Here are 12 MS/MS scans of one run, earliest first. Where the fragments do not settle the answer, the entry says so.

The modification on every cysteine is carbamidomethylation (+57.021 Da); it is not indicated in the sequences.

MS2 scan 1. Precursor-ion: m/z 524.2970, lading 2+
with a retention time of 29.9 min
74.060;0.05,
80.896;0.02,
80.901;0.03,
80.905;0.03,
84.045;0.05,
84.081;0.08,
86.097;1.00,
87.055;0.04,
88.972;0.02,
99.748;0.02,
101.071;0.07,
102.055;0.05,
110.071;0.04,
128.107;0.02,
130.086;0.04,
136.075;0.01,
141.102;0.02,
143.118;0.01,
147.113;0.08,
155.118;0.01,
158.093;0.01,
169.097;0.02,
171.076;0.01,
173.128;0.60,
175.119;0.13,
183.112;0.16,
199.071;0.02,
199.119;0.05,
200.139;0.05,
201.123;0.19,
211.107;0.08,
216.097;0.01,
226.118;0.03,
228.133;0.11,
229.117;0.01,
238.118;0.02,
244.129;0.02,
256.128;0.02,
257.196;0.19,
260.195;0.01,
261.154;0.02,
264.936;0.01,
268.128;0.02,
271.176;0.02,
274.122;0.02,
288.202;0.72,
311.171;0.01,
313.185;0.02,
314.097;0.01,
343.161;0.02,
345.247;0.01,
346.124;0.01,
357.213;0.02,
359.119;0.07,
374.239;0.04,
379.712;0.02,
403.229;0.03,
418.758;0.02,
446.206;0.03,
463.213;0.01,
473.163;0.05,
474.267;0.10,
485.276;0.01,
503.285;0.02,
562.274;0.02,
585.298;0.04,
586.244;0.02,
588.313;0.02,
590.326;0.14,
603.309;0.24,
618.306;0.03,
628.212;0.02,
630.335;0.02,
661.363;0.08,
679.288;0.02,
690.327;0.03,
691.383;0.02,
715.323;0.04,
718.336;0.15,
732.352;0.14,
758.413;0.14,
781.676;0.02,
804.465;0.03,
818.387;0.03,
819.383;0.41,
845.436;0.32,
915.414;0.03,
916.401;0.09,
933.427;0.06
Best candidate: no confident match
Some peaks fit a peptide that may have been co-isolated: LNTDEADIR, 2+, precursor 523.76. Ions: 175.119 y1; 228.133 b2; 288.202 y2; 403.229 y3; 474.267 y4; 603.309 y5; 718.336 y6; 819.383 y7; 933.427 y8

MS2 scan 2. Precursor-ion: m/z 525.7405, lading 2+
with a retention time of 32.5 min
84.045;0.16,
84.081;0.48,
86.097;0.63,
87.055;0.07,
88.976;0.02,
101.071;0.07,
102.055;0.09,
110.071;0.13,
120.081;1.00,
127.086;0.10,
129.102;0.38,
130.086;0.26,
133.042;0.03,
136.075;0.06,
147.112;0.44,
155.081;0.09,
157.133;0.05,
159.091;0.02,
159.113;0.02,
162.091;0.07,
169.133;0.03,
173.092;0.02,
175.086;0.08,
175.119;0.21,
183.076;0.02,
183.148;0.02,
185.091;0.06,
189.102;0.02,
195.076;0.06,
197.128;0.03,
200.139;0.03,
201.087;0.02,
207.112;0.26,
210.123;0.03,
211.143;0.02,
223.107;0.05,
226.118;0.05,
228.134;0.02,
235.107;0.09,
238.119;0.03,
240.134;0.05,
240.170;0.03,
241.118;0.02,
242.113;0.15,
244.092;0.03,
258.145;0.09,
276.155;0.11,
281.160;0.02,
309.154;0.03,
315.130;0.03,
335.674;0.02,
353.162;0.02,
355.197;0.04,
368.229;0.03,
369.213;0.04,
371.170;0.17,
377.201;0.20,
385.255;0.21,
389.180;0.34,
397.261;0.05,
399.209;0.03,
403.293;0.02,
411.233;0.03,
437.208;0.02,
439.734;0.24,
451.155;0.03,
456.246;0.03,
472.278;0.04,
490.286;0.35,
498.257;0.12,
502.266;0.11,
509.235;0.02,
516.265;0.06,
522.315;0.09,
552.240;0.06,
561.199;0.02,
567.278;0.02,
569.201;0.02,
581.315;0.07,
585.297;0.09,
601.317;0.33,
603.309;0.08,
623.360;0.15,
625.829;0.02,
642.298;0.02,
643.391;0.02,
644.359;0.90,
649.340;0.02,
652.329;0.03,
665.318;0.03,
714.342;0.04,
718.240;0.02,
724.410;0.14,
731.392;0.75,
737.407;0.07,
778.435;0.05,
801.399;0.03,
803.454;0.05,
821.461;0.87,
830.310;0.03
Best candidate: none found

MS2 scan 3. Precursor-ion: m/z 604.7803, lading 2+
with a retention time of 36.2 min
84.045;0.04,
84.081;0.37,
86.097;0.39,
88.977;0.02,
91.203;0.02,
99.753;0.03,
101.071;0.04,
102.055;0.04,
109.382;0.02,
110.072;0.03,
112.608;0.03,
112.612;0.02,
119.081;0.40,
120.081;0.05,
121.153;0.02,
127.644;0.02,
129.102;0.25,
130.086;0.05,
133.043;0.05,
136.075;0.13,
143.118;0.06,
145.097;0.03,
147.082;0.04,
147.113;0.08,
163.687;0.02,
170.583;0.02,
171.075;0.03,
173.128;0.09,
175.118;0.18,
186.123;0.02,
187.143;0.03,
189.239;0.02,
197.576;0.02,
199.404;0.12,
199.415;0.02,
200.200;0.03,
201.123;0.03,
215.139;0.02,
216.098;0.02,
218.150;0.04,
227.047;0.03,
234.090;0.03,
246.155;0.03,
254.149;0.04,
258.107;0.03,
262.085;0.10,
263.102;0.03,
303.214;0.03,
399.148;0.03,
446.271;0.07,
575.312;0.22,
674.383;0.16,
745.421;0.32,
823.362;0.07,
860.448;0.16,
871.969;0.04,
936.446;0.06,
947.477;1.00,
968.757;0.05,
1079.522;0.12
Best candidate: none found

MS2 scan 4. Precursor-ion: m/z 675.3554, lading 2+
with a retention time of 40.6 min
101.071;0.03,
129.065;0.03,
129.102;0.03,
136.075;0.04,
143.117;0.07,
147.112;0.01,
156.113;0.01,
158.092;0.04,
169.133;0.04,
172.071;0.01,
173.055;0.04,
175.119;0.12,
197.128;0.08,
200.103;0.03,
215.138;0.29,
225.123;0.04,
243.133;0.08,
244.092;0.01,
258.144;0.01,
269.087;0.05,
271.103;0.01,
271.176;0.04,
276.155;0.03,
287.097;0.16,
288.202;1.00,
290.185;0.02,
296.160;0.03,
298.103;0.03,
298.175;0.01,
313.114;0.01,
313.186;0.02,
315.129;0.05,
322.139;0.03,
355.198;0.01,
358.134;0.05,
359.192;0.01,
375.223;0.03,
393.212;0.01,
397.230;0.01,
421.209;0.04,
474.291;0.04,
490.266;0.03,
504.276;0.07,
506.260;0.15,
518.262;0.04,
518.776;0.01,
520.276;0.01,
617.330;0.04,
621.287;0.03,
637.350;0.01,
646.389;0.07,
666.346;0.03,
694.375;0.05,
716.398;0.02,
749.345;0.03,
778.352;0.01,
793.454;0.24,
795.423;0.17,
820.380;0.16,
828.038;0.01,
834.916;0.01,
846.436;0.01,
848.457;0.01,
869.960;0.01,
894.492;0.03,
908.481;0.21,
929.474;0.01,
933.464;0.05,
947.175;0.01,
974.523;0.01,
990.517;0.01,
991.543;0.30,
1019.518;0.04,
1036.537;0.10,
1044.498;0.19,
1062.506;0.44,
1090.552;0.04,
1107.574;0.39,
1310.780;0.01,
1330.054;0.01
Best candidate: MKERLGMSELR [0.55] / another sequence or form [0.45]
Marked peaks: 288.202 y2; 1062.506 b9; 1044.498 b9-H2O; 175.119 y1; 504.276 y4; 933.464 b8; 271.176 y2-NH3; 158.092 y1-NH3; 666.346 p-H2O++; 846.436 b7
Probable second peptide in the scan: DGNAPVTGYVVEK, 2+, precursor 674.84. Ions: 147.112 y1; 173.055 b2; 276.155 y2; 287.097 b3; 358.134 b4; 375.223 y3; 474.291 y4; 637.350 y5; 694.375 y6; 795.423 y7; 894.492 y8; 991.543 y9

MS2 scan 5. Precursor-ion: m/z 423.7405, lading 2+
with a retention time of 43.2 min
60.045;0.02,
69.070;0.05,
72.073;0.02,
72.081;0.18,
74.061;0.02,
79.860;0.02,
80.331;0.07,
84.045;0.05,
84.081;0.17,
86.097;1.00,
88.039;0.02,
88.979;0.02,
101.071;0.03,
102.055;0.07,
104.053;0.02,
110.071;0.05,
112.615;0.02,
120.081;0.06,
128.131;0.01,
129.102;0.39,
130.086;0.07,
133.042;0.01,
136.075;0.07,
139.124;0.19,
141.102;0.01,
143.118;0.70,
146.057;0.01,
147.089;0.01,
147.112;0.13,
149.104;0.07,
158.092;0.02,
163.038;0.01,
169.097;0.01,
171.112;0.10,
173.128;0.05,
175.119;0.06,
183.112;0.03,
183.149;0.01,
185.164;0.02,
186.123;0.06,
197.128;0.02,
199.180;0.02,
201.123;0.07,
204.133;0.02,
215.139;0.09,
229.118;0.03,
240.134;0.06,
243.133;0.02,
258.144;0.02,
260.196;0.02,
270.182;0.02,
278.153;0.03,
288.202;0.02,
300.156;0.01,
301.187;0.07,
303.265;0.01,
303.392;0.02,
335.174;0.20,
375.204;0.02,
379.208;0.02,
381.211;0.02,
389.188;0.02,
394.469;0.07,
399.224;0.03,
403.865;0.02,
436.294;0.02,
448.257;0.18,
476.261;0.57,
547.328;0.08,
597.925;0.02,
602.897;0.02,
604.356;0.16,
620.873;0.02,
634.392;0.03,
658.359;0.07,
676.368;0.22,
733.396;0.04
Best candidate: GIEVIGMK [0.90]
Intensity explained: 63%
Species: Schistosoma mansoni
Marked peaks: 86.097 L/I immonium; 143.118 a2; 129.102 y1-H2O; 676.368 y6; 335.174 y3; 72.081 V immonium; 448.257 y4; 84.081 K-NH3 immonium; 147.112 y1; 171.112 b2; 215.139 internal IE-CO; 547.328 y5; 201.123 internal EV-CO; 130.086 y1-NH3; 102.055 E immonium; 658.359 y6-H2O; 84.045 E-H2O immonium; 399.224 b4; 278.153 y2; 229.118 internal EV; 104.053 M immonium; 270.182 internal VIG; 243.133 internal IE; 381.211 b4-H2O; 300.156 b3

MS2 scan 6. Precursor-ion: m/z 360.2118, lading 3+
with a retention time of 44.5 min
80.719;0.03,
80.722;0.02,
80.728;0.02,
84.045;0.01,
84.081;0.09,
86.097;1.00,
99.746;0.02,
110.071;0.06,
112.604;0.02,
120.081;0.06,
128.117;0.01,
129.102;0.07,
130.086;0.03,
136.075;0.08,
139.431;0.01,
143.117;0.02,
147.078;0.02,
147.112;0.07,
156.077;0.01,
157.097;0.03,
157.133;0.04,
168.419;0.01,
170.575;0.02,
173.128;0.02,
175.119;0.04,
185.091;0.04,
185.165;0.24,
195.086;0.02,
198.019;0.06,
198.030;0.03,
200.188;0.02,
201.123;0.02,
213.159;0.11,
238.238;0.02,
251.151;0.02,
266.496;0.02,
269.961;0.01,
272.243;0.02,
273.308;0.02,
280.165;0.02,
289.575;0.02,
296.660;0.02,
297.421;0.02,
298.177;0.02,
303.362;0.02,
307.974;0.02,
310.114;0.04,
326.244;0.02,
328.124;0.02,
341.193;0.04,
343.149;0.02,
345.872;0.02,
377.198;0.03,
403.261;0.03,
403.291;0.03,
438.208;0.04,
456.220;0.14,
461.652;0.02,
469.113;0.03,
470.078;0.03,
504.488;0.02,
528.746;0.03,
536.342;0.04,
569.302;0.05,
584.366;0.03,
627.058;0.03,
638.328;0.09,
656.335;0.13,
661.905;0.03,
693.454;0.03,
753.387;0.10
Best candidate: no confident match

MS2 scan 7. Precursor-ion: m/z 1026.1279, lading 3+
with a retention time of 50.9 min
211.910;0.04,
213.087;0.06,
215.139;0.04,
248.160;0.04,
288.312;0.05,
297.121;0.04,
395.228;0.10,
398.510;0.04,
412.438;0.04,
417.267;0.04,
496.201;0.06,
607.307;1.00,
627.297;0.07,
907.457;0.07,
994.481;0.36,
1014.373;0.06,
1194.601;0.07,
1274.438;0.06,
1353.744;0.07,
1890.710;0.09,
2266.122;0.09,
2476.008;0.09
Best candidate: no peptide assigned

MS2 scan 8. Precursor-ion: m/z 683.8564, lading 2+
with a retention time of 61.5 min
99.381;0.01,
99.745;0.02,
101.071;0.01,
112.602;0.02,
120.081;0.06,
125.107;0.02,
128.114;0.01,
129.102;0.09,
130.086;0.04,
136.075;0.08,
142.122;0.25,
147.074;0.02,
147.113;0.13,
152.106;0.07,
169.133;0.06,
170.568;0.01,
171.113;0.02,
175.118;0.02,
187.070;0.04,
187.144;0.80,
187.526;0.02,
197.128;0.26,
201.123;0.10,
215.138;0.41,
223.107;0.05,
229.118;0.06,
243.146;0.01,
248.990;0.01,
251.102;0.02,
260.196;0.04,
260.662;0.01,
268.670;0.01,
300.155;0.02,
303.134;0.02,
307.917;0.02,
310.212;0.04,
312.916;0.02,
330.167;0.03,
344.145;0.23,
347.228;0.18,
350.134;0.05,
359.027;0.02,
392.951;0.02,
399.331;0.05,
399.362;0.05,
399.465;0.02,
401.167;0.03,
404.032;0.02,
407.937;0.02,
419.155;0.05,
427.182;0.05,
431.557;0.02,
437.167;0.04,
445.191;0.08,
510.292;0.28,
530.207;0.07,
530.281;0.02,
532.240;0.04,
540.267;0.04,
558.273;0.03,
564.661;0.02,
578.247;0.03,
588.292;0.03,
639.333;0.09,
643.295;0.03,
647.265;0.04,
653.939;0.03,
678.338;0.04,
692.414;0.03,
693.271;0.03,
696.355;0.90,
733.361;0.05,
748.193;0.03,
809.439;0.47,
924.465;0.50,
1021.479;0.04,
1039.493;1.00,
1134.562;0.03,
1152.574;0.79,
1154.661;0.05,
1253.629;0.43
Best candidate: ITLTQNSISMMK [0.70] / another sequence or form [0.30]
Marked peaks: 1039.493 y9; 696.355 y6; 187.144 a2; 1152.574 y10; 1253.629 y11; 215.138 b2; 197.128 b2-H2O; 147.113 y1; 201.123 internal SI; 129.102 y1-H2O; 310.212 b3-H2O; 1021.479 y9-H2O; 130.086 y1-NH3; 678.338 y6-H2O; 1134.562 y10-H2O; 101.071 Q immonium

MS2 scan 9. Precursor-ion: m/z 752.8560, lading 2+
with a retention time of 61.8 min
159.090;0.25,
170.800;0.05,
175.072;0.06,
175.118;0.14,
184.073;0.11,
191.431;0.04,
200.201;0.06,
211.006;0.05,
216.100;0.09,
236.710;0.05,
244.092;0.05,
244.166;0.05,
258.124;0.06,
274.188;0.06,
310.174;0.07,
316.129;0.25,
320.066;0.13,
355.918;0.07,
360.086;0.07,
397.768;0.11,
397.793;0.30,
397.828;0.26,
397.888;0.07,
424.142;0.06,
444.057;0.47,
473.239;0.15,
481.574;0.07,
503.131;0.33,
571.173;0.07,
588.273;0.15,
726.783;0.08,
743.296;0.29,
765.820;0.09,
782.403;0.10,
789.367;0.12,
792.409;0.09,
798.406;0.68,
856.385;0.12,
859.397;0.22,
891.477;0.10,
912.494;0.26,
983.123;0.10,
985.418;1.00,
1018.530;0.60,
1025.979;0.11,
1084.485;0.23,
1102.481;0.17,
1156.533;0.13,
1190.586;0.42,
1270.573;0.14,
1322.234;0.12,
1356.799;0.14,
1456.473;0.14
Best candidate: WEYDLPISGPGDR [0.60] / another sequence or form [0.40]
Marked peaks: 798.406 y8; 159.090 W immonium; 316.129 b2; 588.273 y6; 175.118 y1
Probable second peptide in the scan: DSDGRPDIEVANEAWEYYK, 3+, precursor 753.00. Ions: 310.174 y2; 473.239 y3; 743.296 b7; 856.385 b8; 859.397 y6; 985.418 b9; 1084.485 b10; 1102.481 y8

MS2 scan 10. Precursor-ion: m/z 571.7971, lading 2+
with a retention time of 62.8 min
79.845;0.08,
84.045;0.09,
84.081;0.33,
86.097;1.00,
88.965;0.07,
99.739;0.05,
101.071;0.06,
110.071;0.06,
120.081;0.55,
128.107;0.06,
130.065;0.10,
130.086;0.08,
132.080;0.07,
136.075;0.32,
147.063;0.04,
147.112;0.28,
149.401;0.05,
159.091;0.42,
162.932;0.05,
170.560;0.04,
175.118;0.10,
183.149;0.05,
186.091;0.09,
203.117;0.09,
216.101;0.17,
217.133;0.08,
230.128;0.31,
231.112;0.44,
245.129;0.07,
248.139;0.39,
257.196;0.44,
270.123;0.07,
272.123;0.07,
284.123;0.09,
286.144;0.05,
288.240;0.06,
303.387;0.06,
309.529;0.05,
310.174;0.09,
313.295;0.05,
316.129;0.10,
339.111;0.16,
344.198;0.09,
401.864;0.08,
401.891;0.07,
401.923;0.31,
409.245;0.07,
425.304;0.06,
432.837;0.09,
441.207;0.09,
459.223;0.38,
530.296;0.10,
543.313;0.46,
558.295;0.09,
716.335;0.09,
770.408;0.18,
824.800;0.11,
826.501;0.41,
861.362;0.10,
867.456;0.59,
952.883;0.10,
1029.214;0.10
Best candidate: no peptide assigned

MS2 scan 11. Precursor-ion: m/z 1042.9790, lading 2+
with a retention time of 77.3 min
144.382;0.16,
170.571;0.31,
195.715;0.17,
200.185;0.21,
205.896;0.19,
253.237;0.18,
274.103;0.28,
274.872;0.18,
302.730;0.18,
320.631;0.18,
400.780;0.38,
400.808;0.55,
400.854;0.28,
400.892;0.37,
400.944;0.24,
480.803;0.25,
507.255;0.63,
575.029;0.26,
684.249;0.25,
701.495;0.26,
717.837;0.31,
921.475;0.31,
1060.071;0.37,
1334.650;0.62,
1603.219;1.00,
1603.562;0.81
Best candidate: GDTIGCFLDLDNGSISWSK [0.60] / another sequence or form [0.40]
Marked peaks: 507.255 y4; 1334.650 y12; 274.103 b3

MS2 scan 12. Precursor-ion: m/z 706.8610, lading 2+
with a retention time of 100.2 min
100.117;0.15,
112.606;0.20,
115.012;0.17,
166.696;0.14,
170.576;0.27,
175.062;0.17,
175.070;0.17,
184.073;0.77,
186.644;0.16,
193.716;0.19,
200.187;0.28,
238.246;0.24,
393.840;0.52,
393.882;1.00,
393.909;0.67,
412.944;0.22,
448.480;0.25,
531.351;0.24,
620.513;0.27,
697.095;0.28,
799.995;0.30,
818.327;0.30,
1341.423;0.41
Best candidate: none found

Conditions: The biological source of the sample is Schistosoma mansoni. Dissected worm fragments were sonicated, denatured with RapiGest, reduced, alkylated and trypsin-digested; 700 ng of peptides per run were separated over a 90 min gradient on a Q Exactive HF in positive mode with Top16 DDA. Conditions of this sample: material: esophageal fragment of adult worm; time: adult, 45 days after mouse infection. Proteins were subjected to digestion with trypsin. Acquisition instrument: Q Exactive HF.